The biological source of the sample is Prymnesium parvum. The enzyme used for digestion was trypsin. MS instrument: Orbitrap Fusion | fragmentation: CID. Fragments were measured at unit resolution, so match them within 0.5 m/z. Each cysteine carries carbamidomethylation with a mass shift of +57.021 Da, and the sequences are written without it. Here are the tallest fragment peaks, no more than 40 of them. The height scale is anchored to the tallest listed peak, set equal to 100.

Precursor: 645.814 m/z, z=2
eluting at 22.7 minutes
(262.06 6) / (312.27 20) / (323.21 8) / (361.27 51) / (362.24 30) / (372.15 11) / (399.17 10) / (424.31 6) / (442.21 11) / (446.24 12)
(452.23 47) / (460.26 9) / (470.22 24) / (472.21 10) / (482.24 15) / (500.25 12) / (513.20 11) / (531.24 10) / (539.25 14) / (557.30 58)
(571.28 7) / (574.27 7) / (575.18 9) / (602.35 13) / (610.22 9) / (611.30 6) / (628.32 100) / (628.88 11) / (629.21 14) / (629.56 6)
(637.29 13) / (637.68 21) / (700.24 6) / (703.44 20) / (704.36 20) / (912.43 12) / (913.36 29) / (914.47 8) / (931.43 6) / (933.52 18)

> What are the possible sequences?
ETQTQENVSVR [very high, 99%]

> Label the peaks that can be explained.
361.27 = y3+; 442.21 = b4-H2O+ or y4-H2O+; 460.26 = y4+ or b4+; 557.30 = y5-NH3+; 571.28 = b5-NH3+; 574.27 = y5+; 700.24 = b6-NH3+; 703.44 = y6+; 912.43 = b8-H2O+; 913.36 = b8-NH3+; 914.47 = b8-NH3+ isotope

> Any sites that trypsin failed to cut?
Count: 0.

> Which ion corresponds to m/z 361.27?
For m/z 361.27, the assignment is y3+: the last 3 residues (SVR), charge 1+.

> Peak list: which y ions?
y3, y5 and y6.

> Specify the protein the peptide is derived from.
Upf1 domain-containing protein (AB1Y20_004783, A0AB34J050), residues 307 to 317.